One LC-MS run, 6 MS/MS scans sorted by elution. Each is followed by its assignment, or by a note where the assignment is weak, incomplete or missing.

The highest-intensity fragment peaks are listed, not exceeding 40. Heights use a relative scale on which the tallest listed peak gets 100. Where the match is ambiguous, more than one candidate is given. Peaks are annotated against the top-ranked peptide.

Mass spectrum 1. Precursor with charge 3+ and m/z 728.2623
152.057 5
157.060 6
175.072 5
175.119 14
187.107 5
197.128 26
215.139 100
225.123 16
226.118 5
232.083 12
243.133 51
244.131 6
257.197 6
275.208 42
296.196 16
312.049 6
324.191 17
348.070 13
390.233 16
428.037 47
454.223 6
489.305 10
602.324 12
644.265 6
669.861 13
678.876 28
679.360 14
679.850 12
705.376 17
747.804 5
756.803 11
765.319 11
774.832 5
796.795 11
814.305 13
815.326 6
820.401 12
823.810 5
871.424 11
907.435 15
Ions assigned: none
Rank 1: none found

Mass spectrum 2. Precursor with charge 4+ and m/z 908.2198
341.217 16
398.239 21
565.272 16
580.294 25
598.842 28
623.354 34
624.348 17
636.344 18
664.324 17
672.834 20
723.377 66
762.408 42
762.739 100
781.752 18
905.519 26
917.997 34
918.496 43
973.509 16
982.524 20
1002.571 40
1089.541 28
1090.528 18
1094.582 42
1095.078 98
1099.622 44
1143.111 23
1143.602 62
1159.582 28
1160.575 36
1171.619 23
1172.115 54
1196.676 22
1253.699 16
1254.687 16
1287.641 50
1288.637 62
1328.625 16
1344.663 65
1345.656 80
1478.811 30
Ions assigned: 341.217 [y3]; 398.239 [y4]; 623.354 [y6]; 905.519 [y9]; 1002.571 [y10]; 1099.622 [y11]; 1196.676 [y12]; 598.842 [y12++]; 1253.699 [y13]; 1478.811 [y15]; 918.496 [y19++]; 982.524 [y20++]; 1095.078 [y22++]; 1143.602 [y23++]; 762.739 [y23+++]; 1172.115 [y24++]; 781.752 [y24+++]; 636.344 [b6]; 723.377 [b7]; 1159.582 [b12]; 580.294 [b12++]; 1287.641 [b13]; 1344.663 [b14]; 672.834 [b14++]; 664.324 [b14-NH3++]; 565.272 [internal-PPGNAQ]; 1160.575 [b12 iso1]; 1288.637 [b13 iso1]; 1345.656 [b14 iso1]
Rank 1: KPQGPQSPPGNAQGPPQQGGN[Deamidated]KPQGPPPPGKPQGPPK [30%]; else KPQGPQSPPGNAQGPPQQ[Deamidated]GGNKPQGPPPPGKPQGPPK [30%]; else KPQGPQSPPGNAQGPPQQGGNKPQGPPPPGKPQGPPK picked at isotope +1 [20%]; else KPQGPQSPPGNAQGPPQ[Deamidated]QGGNKPQGPPPPGKPQGPPK [5%]

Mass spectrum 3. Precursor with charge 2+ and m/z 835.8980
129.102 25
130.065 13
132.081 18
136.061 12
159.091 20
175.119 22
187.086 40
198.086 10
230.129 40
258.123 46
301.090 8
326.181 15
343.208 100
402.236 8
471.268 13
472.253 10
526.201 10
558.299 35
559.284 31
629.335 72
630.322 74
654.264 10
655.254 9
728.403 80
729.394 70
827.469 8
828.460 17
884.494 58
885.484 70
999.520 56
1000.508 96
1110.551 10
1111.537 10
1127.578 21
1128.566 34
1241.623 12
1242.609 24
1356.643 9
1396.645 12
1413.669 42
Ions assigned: 175.119 [y1]; 343.208 [y3]; 471.268 [y4]; 558.299 [y5]; 629.335 [y6]; 728.403 [y7]; 827.469 [y8]; 884.494 [y9]; 999.520 [y10]; 1128.566 [y11]; 1242.609 [y12]; 1356.643 [y13]; 1413.669 [y14]; 258.123 [b2]; 326.181 [y3-NH3]; 1110.551 [y11-H2O]; 1111.537 [y11-NH3]; 1396.645 [y14-NH3]; 526.201 [b5-NH3]; 654.264 [b6-H2O]; 230.129 [a2]; 159.091 [imm. W]
Rank 1: AWGNNQ[Deamidated]DGVVASQPAR [45%]; else AWGN[Deamidated]NQDGVVASQPAR [25%]; else AWGNN[Deamidated]QDGVVASQPAR [15%]
Localization is not certain.

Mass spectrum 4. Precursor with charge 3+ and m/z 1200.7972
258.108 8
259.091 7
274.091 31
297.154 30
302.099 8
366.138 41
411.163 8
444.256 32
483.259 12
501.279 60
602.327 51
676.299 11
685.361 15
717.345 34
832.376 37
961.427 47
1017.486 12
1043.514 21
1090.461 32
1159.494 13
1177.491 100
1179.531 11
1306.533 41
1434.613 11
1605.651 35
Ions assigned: 444.256 [y4]; 501.279 [y5]; 602.327 [y6]; 717.345 [y7]; 832.376 [y8]; 961.427 [y9]; 1090.461 [y10]; 1177.491 [y11]; 1306.533 [y12]; 1434.613 [y13]; 1605.651 [y15]; 483.259 [y5-H2O]; 1159.494 [y11-H2O]; 258.108 [internal-QE]; 259.091 [internal-EE]
Rank 1: SSSSDSSDSDEDSSSLYEEGNQESEEDDTGPTAR picked at isotope +1 [90%]
Formula: C137H207N39O75 | Explained intensity: 73% | Residues whose order the peaks leave open: S1-E19, G20-N21, P31-R34

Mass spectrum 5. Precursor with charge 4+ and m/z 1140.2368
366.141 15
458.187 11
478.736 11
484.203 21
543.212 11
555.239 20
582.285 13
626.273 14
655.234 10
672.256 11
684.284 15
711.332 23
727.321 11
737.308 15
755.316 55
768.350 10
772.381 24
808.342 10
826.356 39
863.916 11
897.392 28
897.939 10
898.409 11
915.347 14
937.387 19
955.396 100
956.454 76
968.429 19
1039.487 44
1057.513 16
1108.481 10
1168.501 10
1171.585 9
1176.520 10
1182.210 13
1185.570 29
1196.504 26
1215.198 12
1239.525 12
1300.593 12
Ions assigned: 1171.585 [y10]; 897.939 [y16++]; 1039.487 [y19++]; 543.212 [b5]; 672.256 [b6]; 915.347 [b8]; 1239.525 [b11]; 655.234 [b6-NH3]
Rank 1: DQGNQEQDPNIS[Phospho]NGEEEEEKEPGEVGTHNDNQEGKTELPR picked at isotope +1 [35%]; else DQGNQEQDPNIS[Phospho]N[Deamidated]GEEEEEKEPGEVGTHNDNQEGKTELPR [20%]
A deamidated peptide is hard to tell from a heavier isotope of the unmodified one.

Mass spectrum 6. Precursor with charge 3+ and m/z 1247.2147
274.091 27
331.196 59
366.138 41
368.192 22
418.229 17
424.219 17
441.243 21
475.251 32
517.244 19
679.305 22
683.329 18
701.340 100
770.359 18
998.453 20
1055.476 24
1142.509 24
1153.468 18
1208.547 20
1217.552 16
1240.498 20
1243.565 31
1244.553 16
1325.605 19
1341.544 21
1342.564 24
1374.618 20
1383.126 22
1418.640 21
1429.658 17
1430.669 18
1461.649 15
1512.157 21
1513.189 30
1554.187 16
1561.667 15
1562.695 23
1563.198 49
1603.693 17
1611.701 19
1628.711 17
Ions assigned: 331.196 [y3]; 418.229 [y4]; 475.251 [y5]; 701.340 [y7]; 1153.468 [y11]; 1240.498 [y12]; 1341.544 [y13]; 1611.701 [y31++]; 517.244 [b5]; 683.329 [y7-H2O]; 770.359 [y8-H3PO4]; 998.453 [y10-H3PO4]; 1055.476 [y11-H3PO4]; 1142.509 [y12-H3PO4]; 1243.565 [y13-H3PO4]; 1429.658 [y15-H3PO4]; 1461.649 [y29-H3PO4++]; 1512.157 [y30-H3PO4++]; 1562.695 [y31-H3PO4++]; 368.192 [b4-H2O]; 1430.669 [y15-H3PO4 iso1]; 1563.198 [y31-H3PO4++ iso1]
Rank 1: GLSQMTTSADTDVDTSKDKTESVTSGPMS[Phospho]PEGSPSK picked at isotope +1 [90%]
Formula: C147H245N40O67PS2 | Explained intensity: 61% | Residues whose order the peaks leave open: G1-M5, T6-V23, G26-S29, P30-E31, P34-K36

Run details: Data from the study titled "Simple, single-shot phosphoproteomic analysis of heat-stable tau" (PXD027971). Organisms in this study: Macaca mulatta and Rattus norvegicus. Conditions of this sample: material: dorsolateral prefrontal cortex; time: 19.5 years of age; age group: aged, low tau phosphorylation; extract: heat-stable fraction, TiO2 phosphopeptide enrichment. Proteins were proteolysed with trypsin. The instrument used was Q Exactive.